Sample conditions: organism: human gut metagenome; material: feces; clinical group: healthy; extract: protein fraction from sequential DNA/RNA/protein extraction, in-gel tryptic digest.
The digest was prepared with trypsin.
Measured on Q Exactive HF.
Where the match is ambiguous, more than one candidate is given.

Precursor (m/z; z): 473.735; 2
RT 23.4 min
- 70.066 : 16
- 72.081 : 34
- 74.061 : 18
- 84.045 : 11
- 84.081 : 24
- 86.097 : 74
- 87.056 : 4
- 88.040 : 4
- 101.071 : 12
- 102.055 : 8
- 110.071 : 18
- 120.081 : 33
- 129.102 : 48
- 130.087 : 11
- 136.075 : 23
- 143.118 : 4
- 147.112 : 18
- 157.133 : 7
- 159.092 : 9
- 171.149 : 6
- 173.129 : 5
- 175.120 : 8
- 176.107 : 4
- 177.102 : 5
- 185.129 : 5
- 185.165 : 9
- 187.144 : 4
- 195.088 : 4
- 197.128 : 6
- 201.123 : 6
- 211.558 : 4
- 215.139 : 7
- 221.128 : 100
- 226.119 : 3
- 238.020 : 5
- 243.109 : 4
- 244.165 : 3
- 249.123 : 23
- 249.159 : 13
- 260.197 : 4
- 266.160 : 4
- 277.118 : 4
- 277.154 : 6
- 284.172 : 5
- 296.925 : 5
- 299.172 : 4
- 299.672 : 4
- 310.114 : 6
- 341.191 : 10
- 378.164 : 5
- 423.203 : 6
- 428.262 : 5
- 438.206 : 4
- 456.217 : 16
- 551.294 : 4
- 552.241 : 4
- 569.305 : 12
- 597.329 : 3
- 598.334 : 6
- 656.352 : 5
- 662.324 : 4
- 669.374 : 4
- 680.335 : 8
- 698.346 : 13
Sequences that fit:
- TFEIN[Deamidated]GHK, probability 0.50
- TFELN[Deamidated]GHK, probability 0.50
The sequence fits with Ile and with Leu.
Interpreted peaks for the leading candidate:
- 70.066 : 16 <unknown>
- 72.081 : 34 <unknown>
- 74.061 : 18 <a1>
- 84.045 : 11 <E-H2O immonium>
- 84.081 : 24 <K-NH3 immonium>
- 86.097 : 74 <L/I immonium>
- 87.056 : 4 <unknown>
- 88.040 : 4 <unknown>
- 101.071 : 12 <unknown>
- 102.055 : 8 <E immonium>
- 110.071 : 18 <H immonium>
- 120.081 : 33 <F immonium>
- 129.102 : 48 <y1-H2O>
- 130.087 : 11 <y1-NH3>
- 136.075 : 23 <unknown>
- 143.118 : 4 <unknown>
- 147.112 : 18 <y1>
- 157.133 : 7 <unknown>
- 159.092 : 9 <unknown>
- 171.149 : 6 <unknown>
- 173.129 : 5 <unknown>
- 175.120 : 8 <unknown>
- 176.107 : 4 <unknown>
- 177.102 : 5 <unknown>
- 185.129 : 5 <unknown>
- 185.165 : 9 <unknown>
- 187.144 : 4 <unknown>
- 195.088 : 4 <int(GH)>
- 197.128 : 6 <unknown>
- 201.123 : 6 <unknown>
- 211.558 : 4 <unknown>
- 215.139 : 7 <unknown>
- 221.128 : 100 <a2>
- 226.119 : 3 <unknown>
- 238.020 : 5 <unknown>
- 243.109 : 4 <unknown>
- 244.165 : 3 <unknown>
- 249.123 : 23 <b2>
- 249.159 : 13 <unknown>
- 260.197 : 4 <unknown>
- 266.160 : 4 <y2-H2O>
- 277.118 : 4 <int(FE)>
- 277.154 : 6 <unknown>
- 284.172 : 5 <y2>
- 296.925 : 5 <unknown>
- 299.172 : 4 <unknown>
- 299.672 : 4 <unknown>
- 310.114 : 6 <int(N[Deamidated]GH)>
- 341.191 : 10 <y3>
- 378.164 : 5 <b3>
- 423.203 : 6 <y7^2+>
- 428.262 : 5 <unknown>
- 438.206 : 4 <y4-H2O>
- 456.217 : 16 <y4>
- 551.294 : 4 <unknown>
- 552.241 : 4 <unknown>
- 569.305 : 12 <y5>
- 597.329 : 3 <unknown>
- 598.334 : 6 <unknown>
- 656.352 : 5 <unknown>
- 662.324 : 4 <unknown>
- 669.374 : 4 <unknown>
- 680.335 : 8 <y6-H2O>
- 698.346 : 13 <y6>